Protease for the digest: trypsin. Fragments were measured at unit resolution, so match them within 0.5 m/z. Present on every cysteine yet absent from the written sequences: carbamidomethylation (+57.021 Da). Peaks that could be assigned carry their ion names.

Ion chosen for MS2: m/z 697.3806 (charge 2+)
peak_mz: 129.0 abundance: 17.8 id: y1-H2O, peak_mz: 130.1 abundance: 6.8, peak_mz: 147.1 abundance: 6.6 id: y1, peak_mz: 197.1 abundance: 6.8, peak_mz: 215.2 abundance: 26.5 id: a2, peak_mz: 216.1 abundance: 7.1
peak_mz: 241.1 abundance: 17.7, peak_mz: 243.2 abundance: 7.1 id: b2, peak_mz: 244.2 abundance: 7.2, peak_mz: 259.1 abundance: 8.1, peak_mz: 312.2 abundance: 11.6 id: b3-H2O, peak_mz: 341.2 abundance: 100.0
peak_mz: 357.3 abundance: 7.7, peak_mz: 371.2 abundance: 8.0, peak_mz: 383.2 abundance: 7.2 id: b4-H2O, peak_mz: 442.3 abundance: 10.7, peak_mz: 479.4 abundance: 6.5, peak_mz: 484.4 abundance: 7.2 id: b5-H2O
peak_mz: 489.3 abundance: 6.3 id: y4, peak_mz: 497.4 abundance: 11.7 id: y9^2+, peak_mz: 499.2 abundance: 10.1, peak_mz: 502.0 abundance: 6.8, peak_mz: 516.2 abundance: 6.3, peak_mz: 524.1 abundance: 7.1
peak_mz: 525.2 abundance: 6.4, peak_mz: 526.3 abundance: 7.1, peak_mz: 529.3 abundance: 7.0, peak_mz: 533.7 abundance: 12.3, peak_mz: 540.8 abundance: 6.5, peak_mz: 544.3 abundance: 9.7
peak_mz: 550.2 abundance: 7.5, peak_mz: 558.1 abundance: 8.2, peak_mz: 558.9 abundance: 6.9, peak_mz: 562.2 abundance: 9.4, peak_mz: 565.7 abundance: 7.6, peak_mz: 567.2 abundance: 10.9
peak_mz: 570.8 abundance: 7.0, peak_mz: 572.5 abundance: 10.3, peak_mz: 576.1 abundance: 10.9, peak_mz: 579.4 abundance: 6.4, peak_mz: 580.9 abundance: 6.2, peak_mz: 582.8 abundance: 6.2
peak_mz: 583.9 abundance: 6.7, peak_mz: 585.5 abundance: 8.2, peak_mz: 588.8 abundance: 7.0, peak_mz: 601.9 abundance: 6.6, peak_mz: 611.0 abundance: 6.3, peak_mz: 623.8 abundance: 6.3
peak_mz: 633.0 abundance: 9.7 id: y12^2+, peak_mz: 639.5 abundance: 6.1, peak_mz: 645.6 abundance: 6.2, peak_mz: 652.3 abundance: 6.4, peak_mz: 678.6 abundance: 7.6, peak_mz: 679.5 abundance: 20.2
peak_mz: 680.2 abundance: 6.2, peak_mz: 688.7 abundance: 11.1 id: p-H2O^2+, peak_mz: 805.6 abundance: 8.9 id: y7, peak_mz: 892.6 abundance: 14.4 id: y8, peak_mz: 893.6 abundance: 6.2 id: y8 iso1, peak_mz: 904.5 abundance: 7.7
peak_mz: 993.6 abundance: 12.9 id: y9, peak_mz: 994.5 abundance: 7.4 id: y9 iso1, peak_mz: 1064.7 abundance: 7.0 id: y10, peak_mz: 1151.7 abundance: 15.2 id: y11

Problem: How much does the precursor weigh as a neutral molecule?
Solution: The neutral mass is 1392.747 Da, from (m/z − 1.00728) × 2.

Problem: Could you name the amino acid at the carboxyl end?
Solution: Lysine, i.e. K.

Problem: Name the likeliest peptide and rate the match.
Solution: ELSATSSTQKITK
Probability correct: 0.99